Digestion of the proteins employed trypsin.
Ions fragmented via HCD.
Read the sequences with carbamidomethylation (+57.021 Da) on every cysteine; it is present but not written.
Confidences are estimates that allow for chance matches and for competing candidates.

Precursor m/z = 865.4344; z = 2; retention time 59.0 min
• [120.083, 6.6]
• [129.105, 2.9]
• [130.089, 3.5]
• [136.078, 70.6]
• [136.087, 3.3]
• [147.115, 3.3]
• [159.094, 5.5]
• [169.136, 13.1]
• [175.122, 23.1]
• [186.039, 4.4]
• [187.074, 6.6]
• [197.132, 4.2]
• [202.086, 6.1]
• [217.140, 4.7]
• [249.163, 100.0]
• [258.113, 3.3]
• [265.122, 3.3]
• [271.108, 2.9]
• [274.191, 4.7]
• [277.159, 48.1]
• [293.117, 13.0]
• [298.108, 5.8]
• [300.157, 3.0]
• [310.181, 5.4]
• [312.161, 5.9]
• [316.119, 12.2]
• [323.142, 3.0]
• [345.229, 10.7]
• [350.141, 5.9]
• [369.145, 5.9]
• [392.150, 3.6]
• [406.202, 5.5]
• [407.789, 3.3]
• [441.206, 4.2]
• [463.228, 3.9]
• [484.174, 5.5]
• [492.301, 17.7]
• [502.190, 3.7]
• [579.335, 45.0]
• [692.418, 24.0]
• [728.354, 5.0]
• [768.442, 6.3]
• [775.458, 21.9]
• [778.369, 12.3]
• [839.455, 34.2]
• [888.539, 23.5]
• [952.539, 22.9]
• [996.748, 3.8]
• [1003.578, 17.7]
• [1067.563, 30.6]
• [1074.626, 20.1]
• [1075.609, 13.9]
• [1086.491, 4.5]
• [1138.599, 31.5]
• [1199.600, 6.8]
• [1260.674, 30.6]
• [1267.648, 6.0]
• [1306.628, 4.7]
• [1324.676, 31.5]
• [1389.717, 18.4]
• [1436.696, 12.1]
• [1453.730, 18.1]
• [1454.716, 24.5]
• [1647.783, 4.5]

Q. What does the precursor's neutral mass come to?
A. Computed: 1728.854 Da. Method: (m/z − 1.00728) × 2.

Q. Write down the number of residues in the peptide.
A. The peptide has 15 residues.

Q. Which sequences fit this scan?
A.
1. LYEGEADIM(+15.99)ISFAVR - secure, 99%

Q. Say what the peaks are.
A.
- 120.083: imm(F)
- 136.078: imm(Y)
- 175.122: y1
- 187.074: int EG
- 249.163: a2
- 258.113: int GEA
- 265.122: int YE-CO
- 274.191: y2
- 277.159: b2
- 293.117: int YE
- 298.108: int EGE-H2O
- 300.157: int ADI
- 316.119: int EGE
- 345.229: y3
- 350.141: int YEG
- 406.202: b3
- 463.228: b4
- 492.301: y4
- 579.335: y5
- 692.418: y6
- 775.458: y7-CH4SO
- 839.455: y7
- 888.539: y8-CH4SO
- 952.539: y8
- 1067.563: y9
- 1138.599: y10
- 1260.674: y12-CH4SO
- 1267.648: y11
- 1324.676: y12
- 1389.717: y13-CH4SO
- 1436.696: y13-NH3
- 1453.730: y13

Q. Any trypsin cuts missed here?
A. Zero missed sites.

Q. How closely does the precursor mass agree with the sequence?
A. The deviation from the calculated m/z of 865.4269 is +8.7 ppm.

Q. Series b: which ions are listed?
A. b2, b3 and b4.

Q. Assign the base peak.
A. The peak at m/z 249.163 is assigned to a2, which represents the first 2 residues (LY), charge 1+, minus CO.